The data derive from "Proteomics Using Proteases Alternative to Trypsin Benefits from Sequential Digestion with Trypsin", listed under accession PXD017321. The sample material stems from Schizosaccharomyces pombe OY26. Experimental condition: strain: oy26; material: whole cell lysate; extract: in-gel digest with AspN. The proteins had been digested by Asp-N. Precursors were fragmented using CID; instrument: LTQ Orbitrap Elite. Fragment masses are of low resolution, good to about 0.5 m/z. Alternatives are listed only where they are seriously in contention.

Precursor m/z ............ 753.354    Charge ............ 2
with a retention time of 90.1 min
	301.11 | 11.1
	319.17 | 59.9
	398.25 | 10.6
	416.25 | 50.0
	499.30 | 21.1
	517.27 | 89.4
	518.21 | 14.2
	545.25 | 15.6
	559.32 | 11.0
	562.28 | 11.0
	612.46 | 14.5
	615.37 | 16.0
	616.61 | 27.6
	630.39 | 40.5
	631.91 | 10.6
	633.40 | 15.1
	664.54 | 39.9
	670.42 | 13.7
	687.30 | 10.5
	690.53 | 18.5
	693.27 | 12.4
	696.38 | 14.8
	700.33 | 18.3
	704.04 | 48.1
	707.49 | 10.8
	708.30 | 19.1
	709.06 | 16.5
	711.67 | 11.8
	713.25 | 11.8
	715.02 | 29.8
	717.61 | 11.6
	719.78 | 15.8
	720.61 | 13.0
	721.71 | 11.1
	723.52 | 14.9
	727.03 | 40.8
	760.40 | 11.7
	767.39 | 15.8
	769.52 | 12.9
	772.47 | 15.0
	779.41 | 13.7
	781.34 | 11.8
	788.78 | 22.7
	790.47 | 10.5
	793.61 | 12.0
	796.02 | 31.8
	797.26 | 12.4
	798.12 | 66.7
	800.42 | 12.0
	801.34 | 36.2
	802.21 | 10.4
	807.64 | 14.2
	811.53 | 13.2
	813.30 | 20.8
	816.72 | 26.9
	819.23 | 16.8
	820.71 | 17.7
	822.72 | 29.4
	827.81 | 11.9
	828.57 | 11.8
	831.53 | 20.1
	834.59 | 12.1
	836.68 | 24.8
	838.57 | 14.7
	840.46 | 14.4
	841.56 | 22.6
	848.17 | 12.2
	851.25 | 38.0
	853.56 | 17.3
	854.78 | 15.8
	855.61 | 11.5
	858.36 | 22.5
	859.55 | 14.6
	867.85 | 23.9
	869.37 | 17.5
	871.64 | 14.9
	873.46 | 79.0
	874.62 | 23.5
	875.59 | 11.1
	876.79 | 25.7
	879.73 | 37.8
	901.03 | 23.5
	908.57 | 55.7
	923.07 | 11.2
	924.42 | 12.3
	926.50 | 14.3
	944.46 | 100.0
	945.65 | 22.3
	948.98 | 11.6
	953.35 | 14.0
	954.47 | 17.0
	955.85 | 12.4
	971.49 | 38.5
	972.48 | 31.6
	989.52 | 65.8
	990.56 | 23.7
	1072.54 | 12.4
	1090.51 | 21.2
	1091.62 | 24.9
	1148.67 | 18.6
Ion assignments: 319.17 = y2 +HY, 416.25 = y3 +P, 517.27 = y4 +T, 630.39 = y5 +I, 873.46 = y8 +GSV, 944.46 = y9 +A, 1091.62 = y10 +F, 1148.67 = y11 +G, 562.28 = b6, 633.40 = b7 +A, 989.52 = b11, 1090.51 = b12 +T, 499.30 = y4-H2O, 926.50 = y9-H2O, 545.25 = b6-NH3, 971.49 = b11-H2O, 1072.54 = b12-H2O, 398.25 = y3-H2O or b5-NH3, 518.21 = y4 iso1, 874.62 = y8 iso1, 945.65 = y9 iso1, 990.56 = b11 iso1
Proposed sequence: DGANGFAGSVITPHY (confidence 99%)
Monoisotopic mass: 1504.6947 Da
Explained intensity: 34%
Bond coverage: 8 of 14
Species: Schizosaccharomyces pombe